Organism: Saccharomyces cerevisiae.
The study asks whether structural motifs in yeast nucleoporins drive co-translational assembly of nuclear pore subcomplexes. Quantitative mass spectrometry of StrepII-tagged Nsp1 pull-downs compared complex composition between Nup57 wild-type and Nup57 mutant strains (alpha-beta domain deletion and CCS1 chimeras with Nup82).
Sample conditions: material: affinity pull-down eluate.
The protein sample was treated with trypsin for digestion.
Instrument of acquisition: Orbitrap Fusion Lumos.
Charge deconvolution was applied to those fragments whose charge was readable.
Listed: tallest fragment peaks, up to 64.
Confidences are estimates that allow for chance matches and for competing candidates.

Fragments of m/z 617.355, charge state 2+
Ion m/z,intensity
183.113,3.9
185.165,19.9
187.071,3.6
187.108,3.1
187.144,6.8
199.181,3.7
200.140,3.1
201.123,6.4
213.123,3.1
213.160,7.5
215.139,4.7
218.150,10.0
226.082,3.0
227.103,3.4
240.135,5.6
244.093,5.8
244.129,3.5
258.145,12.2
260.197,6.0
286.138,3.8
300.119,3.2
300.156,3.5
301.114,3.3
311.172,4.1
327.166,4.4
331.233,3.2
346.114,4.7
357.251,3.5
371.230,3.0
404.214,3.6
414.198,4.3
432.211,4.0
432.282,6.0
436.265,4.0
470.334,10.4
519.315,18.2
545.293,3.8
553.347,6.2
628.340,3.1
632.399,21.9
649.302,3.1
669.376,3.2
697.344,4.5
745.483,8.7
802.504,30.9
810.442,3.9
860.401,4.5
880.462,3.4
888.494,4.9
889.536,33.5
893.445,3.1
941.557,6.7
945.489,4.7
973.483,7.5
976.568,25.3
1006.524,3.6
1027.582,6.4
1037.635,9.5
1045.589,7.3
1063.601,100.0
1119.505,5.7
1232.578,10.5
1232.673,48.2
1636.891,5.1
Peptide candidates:
* AVSSSGLLSTIAK (99%)
PTMs: none; Elemental formula: C53H96N14O19; Bonds covered: 10 of 12; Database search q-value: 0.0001; Species: Saccharomyces cerevisiae; Measured neutral mass: 1232.695 Da
Peaks accounted for: 187.11 internal VS; 187.14 internal TI-CO; 200.14 y2-H2O; 201.12 y2-NH3; 215.14 internal TI; 218.15 y2; 240.14 b3-H2O; 258.15 b3; 327.17 b4-H2O; 331.23 y3; 371.23 internal SGLL; 404.21 a5; 414.20 b5-H2O; 432.21 b5; 432.28 y4; 436.27 y9-H2O^2; 519.32 y5; 632.40 y6; 745.48 y7; 802.50 y8; 889.54 y9; 976.57 y10; 1045.59 y11-H2O; 1063.60 y11